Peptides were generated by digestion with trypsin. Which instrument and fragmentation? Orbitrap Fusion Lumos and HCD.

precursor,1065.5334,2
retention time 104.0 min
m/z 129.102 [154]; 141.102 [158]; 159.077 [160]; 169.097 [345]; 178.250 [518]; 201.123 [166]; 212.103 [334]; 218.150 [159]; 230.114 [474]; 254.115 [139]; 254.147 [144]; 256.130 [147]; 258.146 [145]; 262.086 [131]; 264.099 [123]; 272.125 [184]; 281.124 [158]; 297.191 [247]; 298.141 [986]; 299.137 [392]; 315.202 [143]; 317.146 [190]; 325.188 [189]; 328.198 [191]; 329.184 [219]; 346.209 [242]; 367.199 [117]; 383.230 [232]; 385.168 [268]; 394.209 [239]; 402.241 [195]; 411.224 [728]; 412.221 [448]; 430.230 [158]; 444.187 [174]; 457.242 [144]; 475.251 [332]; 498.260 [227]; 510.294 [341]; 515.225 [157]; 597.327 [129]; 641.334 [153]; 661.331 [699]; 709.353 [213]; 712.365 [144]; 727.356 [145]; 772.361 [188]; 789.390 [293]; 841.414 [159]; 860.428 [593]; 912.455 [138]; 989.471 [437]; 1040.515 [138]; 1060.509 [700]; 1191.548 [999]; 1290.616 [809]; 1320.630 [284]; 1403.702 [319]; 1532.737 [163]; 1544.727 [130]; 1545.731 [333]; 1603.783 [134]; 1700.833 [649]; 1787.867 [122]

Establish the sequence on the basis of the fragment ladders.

With m/z 1065.5334 and charge 2+, the precursor has a neutral mass of 2129.052 Da.

Beginning at water plus a proton (19.018), read the y ions from the C-terminus:
y2 218.150: +199.132 = a gap (could be A + K, in either order)
y3 346.209: +128.059 = Q
y4 475.251: +129.042 = E
y5 661.331: +186.080 = W
y6 789.390: +128.059 = Q
y7 860.428: +71.038 = A
y8 989.471: +129.043 = E
y9 1060.509: +71.038 = A
y10 1191.548: +131.039 = M
y11 1290.616: +99.068 = V
y12 1403.702: +113.086 = L/I
y13 1532.737: +129.035 = E
y14 1603.783: +71.046 = A
y15 1700.833: +97.050 = P
y16 1787.867: +87.034 = S
End of the y ladder to MH+: 342.19 = a gap (could be R + W, in either order)

b ladder (N-terminus first), start = proton (1.007):
b? 230.114: +229.107 = a gap (could be Q + T, in either order)
b? 430.230: +200.116 = a gap (could be L/I + S, or T + V, in either order)
b? 727.356: +297.126 = residues left unassigned

Given the precursor mass, the b ion at 230.114 and the y ion at 1787.867 break bonds that are 113.09 apart: L/I

These singly charged ions give only part of the sequence: [229.107]LSPAELVMAEAQWEQ[199.132]. I and L are not distinguished.

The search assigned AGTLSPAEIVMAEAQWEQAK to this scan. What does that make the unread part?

229.107 Da is AGT, whose residues add up to 229.106.
199.132 Da is AK, whose residues add up to 199.132.
The whole peptide comes to 2129.046 Da, against 2129.052 measured.

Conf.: near certain, 99%
Peak assignments: 129.102 (y1-H2O), 141.102 (PA-CO internal), 159.077 (GT internal), 169.097 (PA internal), 201.123 (y2-NH3), 212.103 (b3-H2O), 218.150 (y2), 230.114 (b3), 254.115 (AEA-H2O internal), 256.130 (SPA internal), 272.125 (AEA internal), 298.141 (PAE internal), 325.188 (b4-H2O), 328.198 (y3-H2O), 329.184 (y3-NH3), 346.209 (y3), 411.224 (PAEI internal), 412.221 (b5-H2O), 430.230 (b5), 444.187 (QWE internal), 457.242 (y4-H2O), 475.251 (y4), 510.294 (PAEIV internal), 515.225 (EAQW internal), 641.334 (PAEIVM internal), 661.331 (y5), 709.353 (b8-H2O), 727.356 (b8), 772.361 (y6-NH3), 789.390 (y6), 860.428 (y7), 989.471 (y8), 1060.509 (y9), 1191.548 (y10), 1290.616 (y11), 1403.702 (y12), 1532.737 (y13), 1603.783 (y14), 1700.833 (y15), 1787.867 (y16)